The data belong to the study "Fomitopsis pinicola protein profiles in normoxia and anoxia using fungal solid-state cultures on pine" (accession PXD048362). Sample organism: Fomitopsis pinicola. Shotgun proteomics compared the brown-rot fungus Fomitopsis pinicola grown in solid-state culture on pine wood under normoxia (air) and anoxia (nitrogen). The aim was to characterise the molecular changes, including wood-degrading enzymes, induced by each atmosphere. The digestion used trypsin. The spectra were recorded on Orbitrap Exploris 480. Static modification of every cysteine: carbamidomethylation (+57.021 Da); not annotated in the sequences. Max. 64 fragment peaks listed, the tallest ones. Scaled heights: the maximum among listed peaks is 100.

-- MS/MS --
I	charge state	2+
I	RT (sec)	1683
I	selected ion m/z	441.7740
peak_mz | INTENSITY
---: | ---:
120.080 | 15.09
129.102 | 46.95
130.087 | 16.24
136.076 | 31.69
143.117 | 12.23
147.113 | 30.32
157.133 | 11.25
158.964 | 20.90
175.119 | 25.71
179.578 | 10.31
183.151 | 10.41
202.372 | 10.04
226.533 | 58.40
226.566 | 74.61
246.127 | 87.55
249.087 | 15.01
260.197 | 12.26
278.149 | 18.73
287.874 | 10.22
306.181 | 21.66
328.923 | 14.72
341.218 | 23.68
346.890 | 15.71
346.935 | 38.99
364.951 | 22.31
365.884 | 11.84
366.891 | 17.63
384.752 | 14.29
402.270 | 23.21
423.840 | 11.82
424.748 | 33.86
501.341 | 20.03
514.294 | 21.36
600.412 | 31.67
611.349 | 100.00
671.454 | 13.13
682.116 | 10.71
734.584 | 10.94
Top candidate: NPAVVAAIK, 99%
Elemental formula: C40H71N11O11
Monoisotopic mass: 881.5335 Da
Intensity explained: 21%
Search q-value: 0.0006
Stretches of unproven order: none
Identified fragments: 129.10 = y1-H2O, 130.09 = y1-NH3, 147.11 = y1, 260.20 = y2, 384.75 = y8++, 402.27 = y4, 501.34 = y5, 600.41 = y6, 671.45 = y7